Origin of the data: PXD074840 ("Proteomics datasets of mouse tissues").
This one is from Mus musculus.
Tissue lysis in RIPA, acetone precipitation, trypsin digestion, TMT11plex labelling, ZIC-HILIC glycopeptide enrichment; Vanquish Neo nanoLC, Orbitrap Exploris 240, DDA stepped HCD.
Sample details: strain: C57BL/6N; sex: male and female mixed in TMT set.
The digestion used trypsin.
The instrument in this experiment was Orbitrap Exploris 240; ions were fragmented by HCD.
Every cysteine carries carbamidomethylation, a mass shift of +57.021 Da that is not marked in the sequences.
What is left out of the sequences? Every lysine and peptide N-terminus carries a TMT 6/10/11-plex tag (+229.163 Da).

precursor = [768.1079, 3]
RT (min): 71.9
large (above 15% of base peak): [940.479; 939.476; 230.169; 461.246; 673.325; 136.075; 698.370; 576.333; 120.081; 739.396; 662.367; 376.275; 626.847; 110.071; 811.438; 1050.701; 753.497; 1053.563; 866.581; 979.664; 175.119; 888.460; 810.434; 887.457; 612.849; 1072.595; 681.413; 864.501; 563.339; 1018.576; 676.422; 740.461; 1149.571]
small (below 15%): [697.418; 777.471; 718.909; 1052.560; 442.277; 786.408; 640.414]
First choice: LFGDKTCDLLASFK (probable, 90%)
Mods: only the fixed ones; Monoisotopic mass: 2301.3011 Da; Precursor error: +0.3 ppm; Bonds covered: 4 of 13; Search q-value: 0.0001; Measured neutral mass: 2301.302 Da; Residues the ladder does not order: L1-D4, K5-D8, A11-F13
Fragment matches: 120.081 imm. F, 230.169 whole tag, 376.275 y1, 662.367 b4, 681.413 y4, 698.370 b8++, 777.471 y5-NH3
Further peaks fit a co-eluting peptide: YVALTSPGPHALLLVVPLGR [z=3] - 175.119 y1, 442.277 y4, 563.339 b3, 640.414 y6, 676.422 b4, 753.497 y7, 864.501 b6, 866.581 y8, 979.664 y9, 1018.576 b8, 1050.701 y10